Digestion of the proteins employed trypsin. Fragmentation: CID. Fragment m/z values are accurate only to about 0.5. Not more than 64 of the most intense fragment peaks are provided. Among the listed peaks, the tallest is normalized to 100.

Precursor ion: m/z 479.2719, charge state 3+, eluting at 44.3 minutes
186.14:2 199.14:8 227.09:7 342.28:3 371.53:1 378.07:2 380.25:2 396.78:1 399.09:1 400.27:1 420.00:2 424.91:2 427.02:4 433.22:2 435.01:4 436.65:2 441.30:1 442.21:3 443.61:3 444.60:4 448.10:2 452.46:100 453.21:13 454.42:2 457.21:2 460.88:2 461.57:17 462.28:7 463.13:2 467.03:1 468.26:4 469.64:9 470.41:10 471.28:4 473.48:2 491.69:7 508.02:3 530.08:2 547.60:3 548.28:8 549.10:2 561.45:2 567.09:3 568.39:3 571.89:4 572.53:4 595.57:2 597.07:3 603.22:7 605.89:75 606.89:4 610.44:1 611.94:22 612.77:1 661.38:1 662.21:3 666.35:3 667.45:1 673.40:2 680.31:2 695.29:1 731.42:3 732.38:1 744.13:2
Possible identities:
#1 NVQGALASAGLGHIK (confident, 99%)
PTMs: none
Molecular formula: C62H106N20O19
Monoisotopic mass: 1434.7943 Da
Backbone bonds with an ion: 3 of 14
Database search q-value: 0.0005
Observed mass: 1434.794 Da
Order not fixed by the main ion series: N1-V2, G4-A5, L6-K15
Fragment matches:
342.28 b(3)
380.25 y(3)-NH3
470.41 b(5)
471.28 b(5) M+1
548.28 y(12)++
611.94 y(13)++